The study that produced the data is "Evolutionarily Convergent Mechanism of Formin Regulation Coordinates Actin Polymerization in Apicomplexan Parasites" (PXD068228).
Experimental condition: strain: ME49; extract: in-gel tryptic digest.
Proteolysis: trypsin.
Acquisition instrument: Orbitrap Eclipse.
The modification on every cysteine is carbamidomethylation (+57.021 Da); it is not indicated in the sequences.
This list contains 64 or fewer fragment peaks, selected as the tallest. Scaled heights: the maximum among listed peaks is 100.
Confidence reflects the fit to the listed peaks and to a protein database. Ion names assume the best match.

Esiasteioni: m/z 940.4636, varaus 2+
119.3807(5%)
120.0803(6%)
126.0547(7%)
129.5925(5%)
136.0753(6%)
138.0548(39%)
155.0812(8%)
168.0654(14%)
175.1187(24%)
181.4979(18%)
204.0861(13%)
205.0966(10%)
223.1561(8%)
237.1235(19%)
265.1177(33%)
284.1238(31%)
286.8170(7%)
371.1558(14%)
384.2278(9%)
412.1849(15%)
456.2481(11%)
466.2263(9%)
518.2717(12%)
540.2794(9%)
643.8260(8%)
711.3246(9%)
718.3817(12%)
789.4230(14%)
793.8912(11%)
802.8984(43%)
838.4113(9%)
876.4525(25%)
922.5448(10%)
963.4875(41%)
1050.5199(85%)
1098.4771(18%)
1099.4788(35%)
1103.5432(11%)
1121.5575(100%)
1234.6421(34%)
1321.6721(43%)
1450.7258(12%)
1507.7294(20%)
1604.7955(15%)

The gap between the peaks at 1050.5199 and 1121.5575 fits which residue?
Observed 71.0376, residue mass 71.0371, matched to alanine (A).

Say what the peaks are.
y1 +R (175.1187) | y6 (518.2717) | y8 +SL (718.3817) | y9 +A (789.4230) | y10 +S (876.4525) | y11 +S (963.4875) | y12 +S (1050.5199) | y13 +A (1121.5575) | y14 +L (1234.6421) | y15 +S (1321.6721) | y16 +E (1450.7258) | y17 +G (1507.7294) | y18 +P (1604.7955) | y18²⁺ (802.8984) | y19²⁺ +A (838.4113) | b2 +FG (205.0966) | y13-H2O (1103.5432) | y18-H2O²⁺ (793.8912) | internal PG (155.0812) | internal PGE (284.1238) | internal PGES (371.1558) | imm F (120.0803)

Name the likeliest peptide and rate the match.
{"FGAPGESLASSSASLASGGAR": 0.99}

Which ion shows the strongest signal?
Peak at m/z 1121.5575, assigned y13: the last 13 residues (ASSSASLASGGAR), charge 1+.